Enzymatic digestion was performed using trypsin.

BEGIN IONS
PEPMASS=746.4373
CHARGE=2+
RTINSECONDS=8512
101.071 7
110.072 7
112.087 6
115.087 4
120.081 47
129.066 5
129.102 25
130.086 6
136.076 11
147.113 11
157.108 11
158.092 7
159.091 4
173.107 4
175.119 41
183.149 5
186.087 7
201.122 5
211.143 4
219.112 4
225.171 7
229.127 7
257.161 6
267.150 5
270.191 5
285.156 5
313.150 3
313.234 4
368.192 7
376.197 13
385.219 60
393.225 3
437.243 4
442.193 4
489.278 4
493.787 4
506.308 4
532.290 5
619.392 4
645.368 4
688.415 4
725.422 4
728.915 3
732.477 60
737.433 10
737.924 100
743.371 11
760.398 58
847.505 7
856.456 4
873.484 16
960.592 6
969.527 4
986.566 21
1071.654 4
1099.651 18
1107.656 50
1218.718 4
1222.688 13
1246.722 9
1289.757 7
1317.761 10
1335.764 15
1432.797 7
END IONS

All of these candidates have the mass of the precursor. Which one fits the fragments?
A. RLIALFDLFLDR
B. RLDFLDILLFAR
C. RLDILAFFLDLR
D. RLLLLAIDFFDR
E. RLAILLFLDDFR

The answer is B, RLDFLDILLFAR. Count of matched b and y ions: 5 for A, 22 for B, 7 for C, 5 for D and 5 for E.

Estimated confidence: 99%
Fragment matches: 112.087 (Imm-R-NH3), 120.081 (Imm-F), 157.108 (y1-H2O+), 158.092 (y1-NH3+), 175.119 (y1+), 219.112 (internal-FA), 229.127 (y2-NH3+), 270.191 (b2+), 368.192 (b3-NH3+), 376.197 (y3-NH3+), 385.219 (b3+), 393.225 (y3+), 437.243 (b7++), 489.278 (y4-NH3+), 493.787 (b8++), 506.308 (y4+), 532.290 (b4+), 619.392 (y5+), 645.368 (b5+), 732.477 (y6+), 737.433 (p-H2O++), 737.924 (p-NH3++), 743.371 (b6-NH3+), 760.398 (b6+), 847.505 (y7+), 856.456 (b7-NH3+), 873.484 (b7+), 960.592 (y8+), 986.566 (b8+), 1071.654 (a9+), 1099.651 (b9+), 1107.656 (y9+), 1218.718 (a10+), 1222.688 (y10+), 1246.722 (b10+), 1289.757 (a11+), 1317.761 (b11+), 1335.764 (y11+)